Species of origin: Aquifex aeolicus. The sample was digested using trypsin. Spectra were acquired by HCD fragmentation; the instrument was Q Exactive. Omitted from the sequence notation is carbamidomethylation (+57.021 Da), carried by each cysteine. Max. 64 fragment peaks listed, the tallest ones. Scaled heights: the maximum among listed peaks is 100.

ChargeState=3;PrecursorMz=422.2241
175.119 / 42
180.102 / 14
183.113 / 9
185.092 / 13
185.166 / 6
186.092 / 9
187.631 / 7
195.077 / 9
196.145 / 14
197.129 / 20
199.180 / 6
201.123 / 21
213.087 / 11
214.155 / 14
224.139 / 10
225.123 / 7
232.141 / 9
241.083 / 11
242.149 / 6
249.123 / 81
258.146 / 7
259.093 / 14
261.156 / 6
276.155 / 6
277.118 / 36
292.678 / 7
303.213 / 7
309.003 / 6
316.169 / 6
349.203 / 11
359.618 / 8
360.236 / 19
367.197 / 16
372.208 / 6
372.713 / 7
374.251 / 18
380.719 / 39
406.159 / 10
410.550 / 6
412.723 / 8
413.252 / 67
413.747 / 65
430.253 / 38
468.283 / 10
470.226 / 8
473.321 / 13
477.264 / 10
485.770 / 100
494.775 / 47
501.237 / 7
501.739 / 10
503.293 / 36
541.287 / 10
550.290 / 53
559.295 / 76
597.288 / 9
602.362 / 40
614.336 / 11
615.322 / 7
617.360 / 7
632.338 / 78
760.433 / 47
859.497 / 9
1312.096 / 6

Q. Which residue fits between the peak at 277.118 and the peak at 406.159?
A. The gap comes to 129.041. The residue that fits is glutamate (E), residue mass 129.043.

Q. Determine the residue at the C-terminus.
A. Arginine (R).

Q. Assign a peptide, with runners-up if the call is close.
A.
- FEEVKEEAKR, almost certain, 99%

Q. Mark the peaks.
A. 175.119 (y1); 187.631 (y3^2); 241.083 (int EE-18); 249.123 (a2); 258.146 (int KE); 259.093 (int EE); 277.118 (b2); 303.213 (y2); 372.208 (y6-17^2); 374.251 (y3); 380.719 (y6^2); 406.159 (b3); 430.253 (y7^2); 485.770 (y8-18^2); 494.775 (y8^2); 503.293 (y4); 550.290 (y9-18^2); 559.295 (y9^2); 632.338 (y5); 760.433 (y6); 859.497 (y7)